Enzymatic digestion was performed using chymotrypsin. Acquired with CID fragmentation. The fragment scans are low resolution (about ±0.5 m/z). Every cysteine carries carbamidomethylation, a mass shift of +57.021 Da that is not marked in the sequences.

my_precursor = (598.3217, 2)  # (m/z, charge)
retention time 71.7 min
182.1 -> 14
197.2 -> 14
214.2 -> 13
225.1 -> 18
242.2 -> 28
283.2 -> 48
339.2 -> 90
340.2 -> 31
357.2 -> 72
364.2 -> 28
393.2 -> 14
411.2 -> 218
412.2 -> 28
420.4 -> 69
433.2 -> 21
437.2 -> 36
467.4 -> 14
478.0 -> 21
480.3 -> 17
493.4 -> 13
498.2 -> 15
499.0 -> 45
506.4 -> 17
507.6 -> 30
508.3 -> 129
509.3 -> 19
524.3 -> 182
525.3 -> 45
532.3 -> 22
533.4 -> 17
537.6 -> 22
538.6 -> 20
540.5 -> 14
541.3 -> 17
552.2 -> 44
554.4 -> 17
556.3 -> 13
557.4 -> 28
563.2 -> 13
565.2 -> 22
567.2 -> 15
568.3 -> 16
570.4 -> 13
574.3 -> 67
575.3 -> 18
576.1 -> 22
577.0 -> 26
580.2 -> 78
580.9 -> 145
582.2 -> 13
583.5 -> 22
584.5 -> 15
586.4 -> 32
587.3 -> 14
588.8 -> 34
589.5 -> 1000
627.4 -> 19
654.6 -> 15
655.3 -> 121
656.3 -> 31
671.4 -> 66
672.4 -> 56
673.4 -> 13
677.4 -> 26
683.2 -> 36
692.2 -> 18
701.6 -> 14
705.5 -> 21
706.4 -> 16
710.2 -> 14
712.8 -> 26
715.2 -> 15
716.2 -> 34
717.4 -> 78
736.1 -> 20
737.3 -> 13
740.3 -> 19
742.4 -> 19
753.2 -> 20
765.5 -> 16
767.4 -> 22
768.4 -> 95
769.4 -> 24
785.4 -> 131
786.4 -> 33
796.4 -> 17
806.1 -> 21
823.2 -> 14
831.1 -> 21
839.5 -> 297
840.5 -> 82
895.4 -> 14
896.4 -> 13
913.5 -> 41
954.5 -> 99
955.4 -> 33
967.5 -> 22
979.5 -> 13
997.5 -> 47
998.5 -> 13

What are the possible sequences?
QLDPAFIKTY
Confidence: 99%

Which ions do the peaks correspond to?
589.5 prec-H2O 2+; 839.5 y7; 411.2 y3; 524.3 y4; 785.4 b7; 655.3 b6-NH3; 954.5 y8; 768.4 b7-NH3; 339.2 b3-H2O; 840.5 y7 13C; 357.2 b3; 671.4 y5; 283.2 y2; 997.5 b9-NH3; 913.5 b8; 437.2 b4-NH3; 786.4 b7 13C; 955.4 y8 13C; 656.3 b6-NH3 13C; 412.2 y3 13C; 242.2 b2; 769.4 b7-NH3 13C; 767.4 b7-H2O; 998.5 b9-NH3 13C

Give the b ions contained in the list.
b2, b3, b7 and b8.

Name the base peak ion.
mz=589.5; ion=prec-H2O 2+; description=the whole peptide after loss of water

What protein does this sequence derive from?
3-mercaptopyruvate sulfurtransferase (MPST, P25325), residues 157 to 166.

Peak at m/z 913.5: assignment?
The peak at m/z 913.5 is assigned to b8, which represents the first 8 residues (QLDPAFIK), charge 1+.